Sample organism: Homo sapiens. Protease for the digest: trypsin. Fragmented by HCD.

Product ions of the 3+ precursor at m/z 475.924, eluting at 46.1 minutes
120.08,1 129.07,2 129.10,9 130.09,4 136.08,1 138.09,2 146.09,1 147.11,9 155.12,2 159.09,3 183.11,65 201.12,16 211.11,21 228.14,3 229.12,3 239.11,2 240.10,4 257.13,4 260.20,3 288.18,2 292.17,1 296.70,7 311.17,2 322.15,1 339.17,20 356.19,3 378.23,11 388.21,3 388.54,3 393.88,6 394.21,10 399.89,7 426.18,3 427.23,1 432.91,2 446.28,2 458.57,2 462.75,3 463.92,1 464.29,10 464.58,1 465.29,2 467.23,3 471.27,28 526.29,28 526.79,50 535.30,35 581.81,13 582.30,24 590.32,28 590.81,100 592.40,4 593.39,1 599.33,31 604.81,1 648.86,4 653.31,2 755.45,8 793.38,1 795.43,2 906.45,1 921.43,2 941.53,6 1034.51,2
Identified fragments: y1 +K = 147.11; y2 +I = 260.20; y5^2+ +KGF = 296.70; y6 +Y = 755.45; y6^2+ = 378.23; y7 +W = 941.53; y7^2+ = 471.27; y8^2+ +Q = 535.30; y9^2+ +Q = 599.33; y9^3+ = 399.89; y10^2+ +V = 648.86; y10^3+ = 432.91; b2 +EV = 229.12; y1-H2O = 129.10; y1-NH3 = 130.09; y4-H2O = 446.28; y5-NH3^2+ = 288.18; y7-NH3^2+ = 462.75; y8-NH3^2+ = 526.79; y9-NH3^2+ = 590.81; b2-H2O = 211.11; b3-H2O = 339.17; b4-H2O = 467.23; b5-H2O = 653.31; a2 = 201.12; internal VQ = 228.14; internal QQ = 257.13; internal YK = 292.17; internal VQQ = 356.19; Imm-F = 120.08; Imm-Y = 136.08; Imm-W = 159.09
Rank 1: EVQQWYKGFIK
Match confidence: very high
Chemical formula: C69H100N16O17; Explained intensity: 63%; Backbone bonds with an ion: 8 of 10; Source protein: Neuronal calcium sensor 1 (NCS1, P62166); Taxon: Homo sapiens